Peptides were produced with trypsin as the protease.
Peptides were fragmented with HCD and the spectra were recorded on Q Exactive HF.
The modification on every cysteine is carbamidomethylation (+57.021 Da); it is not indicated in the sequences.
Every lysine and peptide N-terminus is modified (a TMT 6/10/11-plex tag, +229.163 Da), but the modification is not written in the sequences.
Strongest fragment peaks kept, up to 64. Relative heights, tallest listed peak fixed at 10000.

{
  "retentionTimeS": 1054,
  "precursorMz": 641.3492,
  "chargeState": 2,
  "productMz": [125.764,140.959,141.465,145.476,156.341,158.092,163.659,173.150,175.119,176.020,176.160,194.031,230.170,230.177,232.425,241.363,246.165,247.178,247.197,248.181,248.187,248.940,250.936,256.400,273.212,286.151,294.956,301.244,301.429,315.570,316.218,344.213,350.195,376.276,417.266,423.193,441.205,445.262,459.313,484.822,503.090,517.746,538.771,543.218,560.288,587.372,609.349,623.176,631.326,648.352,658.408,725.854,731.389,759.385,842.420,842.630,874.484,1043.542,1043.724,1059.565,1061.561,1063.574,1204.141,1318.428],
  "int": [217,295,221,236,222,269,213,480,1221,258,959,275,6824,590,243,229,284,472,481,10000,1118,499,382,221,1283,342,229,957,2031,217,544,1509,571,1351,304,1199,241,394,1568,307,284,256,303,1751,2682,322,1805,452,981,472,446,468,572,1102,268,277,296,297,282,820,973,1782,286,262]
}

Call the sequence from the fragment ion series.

In neutral form, the 2+ precursor at m/z 641.3492 has a mass of 1280.684 Da.

b series, reading in from the N-terminus, initial value a proton (1.007):
b1 344.213: +343.206 = N with the terminal +229.16
b2 445.262: +101.049 = T
b3 560.288: +115.026 = D
b4 631.326: +71.038 = A
b5 759.385: +128.059 = Q
What is left from the last b ion to MH+ less water: 504.30 = a mass that would fit K(+229.16) + M(+15.99)

So far the sequence reads NTDAQ{504.30}, with masses in place of the unread parts.

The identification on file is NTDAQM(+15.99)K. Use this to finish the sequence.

M(+15.99)K(+229.16) accounts for the 504.30 gap (calc. 504.293).
Total: 1280.680 Da calculated, 1280.684 Da from the precursor.

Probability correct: 99%
Explained peaks:
376.276 → y1
344.213 → b1
445.262 → b2
560.288 → b3
631.326 → b4
759.385 → b5
459.313 → y2-CH4SO
587.372 → y3-CH4SO
658.408 → y4-CH4SO
874.484 → y6-CH4SO
842.420 → b6-CH4SO
316.218 → a1
417.266 → a2
731.389 → a5
609.349 → precursor-CH4SO 2+
230.170 → cleaved tag